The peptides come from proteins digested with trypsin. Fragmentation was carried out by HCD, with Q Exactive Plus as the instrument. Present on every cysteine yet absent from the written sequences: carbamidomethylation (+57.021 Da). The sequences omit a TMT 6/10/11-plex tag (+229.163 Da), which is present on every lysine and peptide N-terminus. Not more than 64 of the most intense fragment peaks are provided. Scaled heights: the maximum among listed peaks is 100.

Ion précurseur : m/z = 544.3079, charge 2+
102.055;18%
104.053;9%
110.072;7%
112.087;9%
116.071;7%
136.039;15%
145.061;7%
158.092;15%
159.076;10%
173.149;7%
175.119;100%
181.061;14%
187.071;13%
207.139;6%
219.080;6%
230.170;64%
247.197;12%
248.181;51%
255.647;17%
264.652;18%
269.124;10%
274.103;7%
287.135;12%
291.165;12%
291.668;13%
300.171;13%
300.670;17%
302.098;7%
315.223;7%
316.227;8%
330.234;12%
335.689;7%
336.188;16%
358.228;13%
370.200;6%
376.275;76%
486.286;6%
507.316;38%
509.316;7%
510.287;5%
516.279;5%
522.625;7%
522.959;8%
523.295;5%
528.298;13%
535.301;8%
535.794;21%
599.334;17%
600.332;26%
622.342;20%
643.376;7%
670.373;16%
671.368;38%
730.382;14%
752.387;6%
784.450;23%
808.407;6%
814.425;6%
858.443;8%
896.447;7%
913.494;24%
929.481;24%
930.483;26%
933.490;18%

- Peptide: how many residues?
  Peptide length = 7 residues.

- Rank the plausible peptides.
  QQNALER - very strong, 98%

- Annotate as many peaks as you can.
  175.119: y1 | 230.170: intact tag | 671.368: b4 | 600.332: b3 | 913.494: b6 | 784.450: b5 | 535.794: p-NH3++ | 102.055: imm(E) | 158.092: y1-NH3 | 730.382: y6 | 358.228: b1 | 330.234: a1 | 287.135: y2-NH3 | 112.087: imm(R-NH3) | 535.301: p-H2O++ | 643.376: a4 | 486.286: b2

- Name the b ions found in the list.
  b1, b2, b3, b4, b5 and b6.

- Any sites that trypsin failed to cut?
  It has none.

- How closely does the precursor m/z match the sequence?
  The theoretical value, m/z 544.3065, yields a relative error of +2.6 ppm.